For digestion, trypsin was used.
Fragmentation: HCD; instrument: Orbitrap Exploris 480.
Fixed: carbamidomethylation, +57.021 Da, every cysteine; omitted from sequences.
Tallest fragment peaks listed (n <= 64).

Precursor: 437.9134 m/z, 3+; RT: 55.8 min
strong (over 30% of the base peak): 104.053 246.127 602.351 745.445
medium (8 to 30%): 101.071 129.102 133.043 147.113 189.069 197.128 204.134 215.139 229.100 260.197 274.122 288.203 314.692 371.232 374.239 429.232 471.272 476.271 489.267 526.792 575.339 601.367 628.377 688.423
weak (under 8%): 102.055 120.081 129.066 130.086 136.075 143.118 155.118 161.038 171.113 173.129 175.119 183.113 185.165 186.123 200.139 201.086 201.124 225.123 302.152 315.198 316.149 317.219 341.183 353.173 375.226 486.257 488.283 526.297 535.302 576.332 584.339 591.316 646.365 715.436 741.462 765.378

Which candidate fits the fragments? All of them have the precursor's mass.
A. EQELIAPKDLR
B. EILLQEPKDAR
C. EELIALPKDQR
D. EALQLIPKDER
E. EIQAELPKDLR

E, EIQAELPKDLR.

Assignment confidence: very strong, 99%
Interpreted peaks:
* 175.119 = y1 +R
* 288.203 = y2 +L
* 628.377 = y5 +PKD
* 314.692 = y5^2
* 741.462 = y6 +L
* 371.232 = y6^2
* 471.272 = y8^2 +AE
* 535.302 = y9^2 +Q
* 526.297 = y9-H2O^2
* 526.792 = y9-NH3^2
* 225.123 = b2-H2O
* 102.055 = a1
* 215.139 = a2
* 101.071 = imm(Q)
Likely co-fragmented peptide: MGIVTDIK [z=2] - y1 147.113, b2 189.069, y2 260.197, b3 302.152, y3 375.226, y4 476.271, y5 575.339, y6 688.423, y7 745.445